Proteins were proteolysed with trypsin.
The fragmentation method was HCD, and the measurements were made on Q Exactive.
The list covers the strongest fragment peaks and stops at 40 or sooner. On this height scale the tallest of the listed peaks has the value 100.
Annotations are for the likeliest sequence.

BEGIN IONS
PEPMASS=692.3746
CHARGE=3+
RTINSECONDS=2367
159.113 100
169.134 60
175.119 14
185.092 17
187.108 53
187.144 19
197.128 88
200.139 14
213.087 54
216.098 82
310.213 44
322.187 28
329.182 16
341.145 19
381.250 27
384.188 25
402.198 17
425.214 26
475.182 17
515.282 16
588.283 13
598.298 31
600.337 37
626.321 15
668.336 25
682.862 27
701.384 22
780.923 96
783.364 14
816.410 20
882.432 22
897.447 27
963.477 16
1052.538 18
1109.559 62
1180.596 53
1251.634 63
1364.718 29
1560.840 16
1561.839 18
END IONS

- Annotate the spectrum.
  y1 at 175.119, y3 at 425.214, y5 at 668.336, y6 at 783.364, y7 at 882.432, y9 at 1052.538, y10 at 1109.559, y11 at 1180.596, y12 at 1251.634, y12 2+ at 626.321, y13 at 1364.718, y13 2+ at 682.862, y15 at 1560.840, y15 2+ at 780.923, b2 at 187.108, b4 at 402.198, b5 at 515.282, b4-H2O at 384.188, a2 at 159.113, internal PV-CO at 169.134, internal PV at 197.128, internal TN at 216.098, internal IPV at 310.213, internal TNI at 329.182, internal PVIA at 381.250, y15 isotope at 1561.839

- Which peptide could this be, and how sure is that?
    SVTNIPVIAAGGIVDKDSYR | near certain
Further peaks fit a co-eluting peptide: IAHFEIGEPDFDTPENIK, 3+, precursor 691.34. Ions: b3 at 322.187, b5 at 598.298, y5 at 600.337, y6 at 701.384, y7 at 816.410, b8 at 897.447, y8 at 963.477